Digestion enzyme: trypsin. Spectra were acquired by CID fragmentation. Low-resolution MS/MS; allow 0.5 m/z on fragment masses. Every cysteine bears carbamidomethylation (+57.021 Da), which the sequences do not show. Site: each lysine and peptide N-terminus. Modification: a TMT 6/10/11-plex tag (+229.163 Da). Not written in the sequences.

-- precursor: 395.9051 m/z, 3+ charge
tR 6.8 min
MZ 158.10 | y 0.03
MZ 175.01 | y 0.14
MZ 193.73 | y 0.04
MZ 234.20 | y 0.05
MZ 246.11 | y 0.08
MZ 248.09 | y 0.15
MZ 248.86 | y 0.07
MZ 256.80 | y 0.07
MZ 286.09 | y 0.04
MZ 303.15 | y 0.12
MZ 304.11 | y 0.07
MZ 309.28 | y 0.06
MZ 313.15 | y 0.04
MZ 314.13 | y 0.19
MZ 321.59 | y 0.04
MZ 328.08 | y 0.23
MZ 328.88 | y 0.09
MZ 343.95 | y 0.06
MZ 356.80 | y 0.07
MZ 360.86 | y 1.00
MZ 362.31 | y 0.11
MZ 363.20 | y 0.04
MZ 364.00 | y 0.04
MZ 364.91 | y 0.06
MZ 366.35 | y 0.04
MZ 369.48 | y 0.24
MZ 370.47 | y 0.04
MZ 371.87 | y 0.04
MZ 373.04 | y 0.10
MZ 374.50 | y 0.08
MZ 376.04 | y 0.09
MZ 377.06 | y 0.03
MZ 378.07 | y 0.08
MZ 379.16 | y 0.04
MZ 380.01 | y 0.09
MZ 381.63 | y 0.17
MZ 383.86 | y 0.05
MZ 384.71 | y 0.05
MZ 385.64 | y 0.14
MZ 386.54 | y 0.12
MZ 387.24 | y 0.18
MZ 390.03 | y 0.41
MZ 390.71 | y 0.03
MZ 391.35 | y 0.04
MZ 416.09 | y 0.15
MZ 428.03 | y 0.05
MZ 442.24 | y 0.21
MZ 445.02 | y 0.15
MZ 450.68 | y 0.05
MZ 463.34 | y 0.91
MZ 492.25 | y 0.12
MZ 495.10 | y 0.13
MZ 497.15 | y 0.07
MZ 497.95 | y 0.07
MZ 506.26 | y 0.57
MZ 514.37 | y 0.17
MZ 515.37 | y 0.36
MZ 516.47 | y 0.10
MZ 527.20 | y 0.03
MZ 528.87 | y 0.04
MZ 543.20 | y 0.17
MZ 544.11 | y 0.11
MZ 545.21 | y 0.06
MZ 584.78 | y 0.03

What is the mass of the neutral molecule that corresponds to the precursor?
1184.693 Da [(m/z − 1.00728) × 3].

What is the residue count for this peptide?
Residue count: 7.

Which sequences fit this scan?
RQQQLQR [98%]

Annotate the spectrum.
y1 = 175.01; y2 = 303.15; y3 = 416.09; b2 = 514.37; b4++ = 385.64; b5++ = 442.24; b6++ = 506.26; precursor-H2O+++ = 390.03

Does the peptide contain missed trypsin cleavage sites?
Missed cleavage count: 1; located after R1.

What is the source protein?
Intracellular hyaluronan-binding protein 4 (Habp4, Q9JKS5), residues 49 to 55.

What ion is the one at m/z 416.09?
The peak at m/z 416.09 belongs to y3, i.e. the last 3 residues (LQR), charge 1+.

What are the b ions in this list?
b2, b4, b5 and b6.